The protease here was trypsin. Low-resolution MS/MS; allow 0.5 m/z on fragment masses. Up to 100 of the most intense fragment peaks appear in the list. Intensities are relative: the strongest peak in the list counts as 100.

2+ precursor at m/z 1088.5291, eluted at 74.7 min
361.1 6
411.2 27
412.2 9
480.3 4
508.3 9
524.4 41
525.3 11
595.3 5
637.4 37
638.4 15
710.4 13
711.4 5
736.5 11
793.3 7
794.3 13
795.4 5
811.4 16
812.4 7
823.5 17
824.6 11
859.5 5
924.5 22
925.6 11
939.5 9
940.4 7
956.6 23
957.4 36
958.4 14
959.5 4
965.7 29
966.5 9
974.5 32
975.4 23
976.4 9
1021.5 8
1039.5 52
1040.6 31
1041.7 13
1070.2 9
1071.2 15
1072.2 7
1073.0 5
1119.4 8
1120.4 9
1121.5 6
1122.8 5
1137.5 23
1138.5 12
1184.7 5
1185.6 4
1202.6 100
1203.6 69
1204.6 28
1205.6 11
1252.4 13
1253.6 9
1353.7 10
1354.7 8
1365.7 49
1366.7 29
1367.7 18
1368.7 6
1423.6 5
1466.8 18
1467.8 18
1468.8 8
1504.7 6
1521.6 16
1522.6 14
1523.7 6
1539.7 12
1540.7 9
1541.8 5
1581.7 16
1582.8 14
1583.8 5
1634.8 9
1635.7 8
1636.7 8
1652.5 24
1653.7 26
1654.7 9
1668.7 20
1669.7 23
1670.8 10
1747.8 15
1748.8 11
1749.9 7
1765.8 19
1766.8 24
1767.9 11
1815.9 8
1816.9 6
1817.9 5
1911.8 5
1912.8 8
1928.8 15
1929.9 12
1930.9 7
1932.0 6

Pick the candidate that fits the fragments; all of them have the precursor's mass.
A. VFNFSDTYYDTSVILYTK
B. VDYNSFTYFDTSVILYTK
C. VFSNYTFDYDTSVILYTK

The answer is A. Series b and y, matched ions: 27 for A, 14 for B and 19 for C.

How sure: 0.99
Fragment assignments:
- 411.2: y3
- 524.4: y4
- 637.4: y5
- 736.5: y6
- 823.5: y7
- 924.5: y8
- 1039.5: y9
- 1202.6: y10
- 1365.7: y11
- 1466.8: y12
- 1581.7: y13
- 1668.7: y14
- 1815.9: y15
- 1929.9: y16
- 965.7: y16²⁺
- 361.1: b3
- 508.3: b4
- 595.3: b5
- 710.4: b6
- 811.4: b7
- 974.5: b8
- 1137.5: b9
- 1252.4: b10
- 1353.7: b11
- 1539.7: b13
- 1765.8: b15
- 1928.8: b16
- 1021.5: y9-H2O
- 1184.7: y10-H2O
- 793.3: b7-H2O
- 794.3: b7-NH3
- 957.4: b8-NH3
- 1119.4: b9-H2O
- 1120.4: b9-NH3
- 1423.6: b12-NH3
- 1521.6: b13-H2O
- 1634.8: b14-H2O
- 1747.8: b15-H2O
- 480.3: a4
- 412.2: y3 13C
- 525.3: y4 13C
- 638.4: y5 13C
- 711.4: b6 13C
- 795.4: b7-NH3 13C
- 812.4: b7 13C
- 824.6: y7 13C
- 925.6: y8 13C
- 958.4: b8-NH3 13C
- 975.4: b8 13C
- 1040.6: y9 13C
- 1121.5: b9-NH3 13C
- 1138.5: b9 13C
- 1203.6: y10 13C
- 1253.6: b10 13C
- 1354.7: b11 13C
- 1366.7: y11 13C
- 1467.8: y12 13C
- 1540.7: b13 13C
- 1582.8: y13 13C
- 1669.7: y14 13C
- 1748.8: b15-H2O 13C
- 1766.8: b15 13C
- 1816.9: y15 13C
- 1930.9: y16 13C